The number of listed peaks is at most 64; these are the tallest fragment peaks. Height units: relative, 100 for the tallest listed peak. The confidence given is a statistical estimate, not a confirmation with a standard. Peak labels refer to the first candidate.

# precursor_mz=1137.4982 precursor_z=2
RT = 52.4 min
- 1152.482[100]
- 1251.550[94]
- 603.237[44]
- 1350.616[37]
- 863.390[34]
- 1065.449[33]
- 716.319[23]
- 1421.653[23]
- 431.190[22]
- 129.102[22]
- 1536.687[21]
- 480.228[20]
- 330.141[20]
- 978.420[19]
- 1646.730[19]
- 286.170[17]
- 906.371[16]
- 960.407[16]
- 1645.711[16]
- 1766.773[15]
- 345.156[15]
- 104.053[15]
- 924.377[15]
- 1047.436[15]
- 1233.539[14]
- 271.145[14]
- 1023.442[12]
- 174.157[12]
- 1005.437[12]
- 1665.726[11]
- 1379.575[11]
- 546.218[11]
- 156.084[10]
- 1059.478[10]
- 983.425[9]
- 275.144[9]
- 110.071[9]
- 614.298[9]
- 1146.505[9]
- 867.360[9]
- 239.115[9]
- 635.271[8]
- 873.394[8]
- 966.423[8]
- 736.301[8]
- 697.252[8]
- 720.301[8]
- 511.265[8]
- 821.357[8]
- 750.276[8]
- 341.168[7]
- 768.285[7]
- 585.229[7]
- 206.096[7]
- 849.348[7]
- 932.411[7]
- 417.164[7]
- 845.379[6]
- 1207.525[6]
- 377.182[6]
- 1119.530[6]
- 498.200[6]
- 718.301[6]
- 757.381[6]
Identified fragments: y3 330.141, y4 431.190, y5 546.218, y6 603.237, y7 716.319, y8 863.390, y9 978.420, y10 1065.449, y11 1152.482, y12 1251.550, y13 1350.616, y14 1421.653, y15 1536.687, y16 1665.726, y17 1766.773, b4 345.156, b9 924.377, b10 1023.442, y6-18 585.229, y8-18 845.379, y9-18 960.407, y10-18 1047.436, y12-18 1233.539, b7-18 720.301, b9-18 906.371, b10-18 1005.437, a2 129.102, internal-TH 239.115, internal-TEDA 417.164, imm. M 104.053, imm. H 110.071
Hits:
* GVMGYTEDAVVSSDFLGDTHSS	confident
PTMs: none | Formula: C96H144N24O38S | Theoretical neutral mass: 2272.9794 Da | Error: +1.1 ppm | Matched intensity: 70% | Cleavages seen: 16 of 21 | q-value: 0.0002 | Peptide ends: one end was not made by the enzyme

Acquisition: Peptides were generated by digestion with trypsin.